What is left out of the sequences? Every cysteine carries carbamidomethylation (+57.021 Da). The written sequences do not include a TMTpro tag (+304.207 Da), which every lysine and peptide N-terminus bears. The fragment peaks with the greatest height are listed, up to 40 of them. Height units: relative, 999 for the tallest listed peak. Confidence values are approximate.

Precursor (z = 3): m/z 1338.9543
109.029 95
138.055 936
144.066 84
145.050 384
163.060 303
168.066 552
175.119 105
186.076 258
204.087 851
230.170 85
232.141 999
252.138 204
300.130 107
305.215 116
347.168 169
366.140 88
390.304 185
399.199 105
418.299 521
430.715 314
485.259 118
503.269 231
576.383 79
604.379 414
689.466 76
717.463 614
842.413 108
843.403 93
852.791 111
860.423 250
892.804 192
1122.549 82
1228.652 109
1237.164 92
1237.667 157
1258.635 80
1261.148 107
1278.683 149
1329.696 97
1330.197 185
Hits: {"LWLPVN[+1540.5285]LTWADLEDRDGR selected as M+1": "very likely, 90%"}
Chemical formula: C164[13C]7H270N30[15N]2O77 | Calculated monoisotopic mass: 4012.8371 Da | Cleavages seen: 8 of 17 | Protein match: Ceramide synthase 2 (CERS2, Q96G23)
Annotation:
109.029 95 unknown
138.055 936 oxonium HexNAc fragment
144.066 84 oxonium HexNAc fragment
145.050 384 unknown
163.060 303 unknown
168.066 552 oxonium HexNAc-2H2O
175.119 105 y1
186.076 258 oxonium HexNAc-H2O
204.087 851 oxonium HexNAc
230.170 85 unknown
232.141 999 y2
252.138 204 y4++
300.130 107 unknown
305.215 116 intact tag
347.168 169 y3
366.140 88 oxonium HexHexNAc
390.304 185 a1
399.199 105 unknown
418.299 521 b1
430.715 314 y7++
485.259 118 y4-H2O
503.269 231 y4
576.383 79 a2
604.379 414 b2
689.466 76 a3
717.463 614 b3
842.413 108 y7-H2O
843.403 93 y7-NH3
852.791 111 unknown
860.423 250 y7
892.804 192 Y1+++
1122.549 82 Y5+++
1228.652 109 unknown
1237.164 92 Y0++
1237.667 157 Y0++ 13C
1258.635 80 unknown
1261.148 107 unknown
1278.683 149 unknown
1329.696 97 unknown
1330.197 185 unknown

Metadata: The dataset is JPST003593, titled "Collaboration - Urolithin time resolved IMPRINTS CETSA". Taxon: Homo sapiens. Recorded for this sample: strain: HEK293; material: cells; fraction: 18. The protease here was trypsin. Measured on Q Exactive (HCD).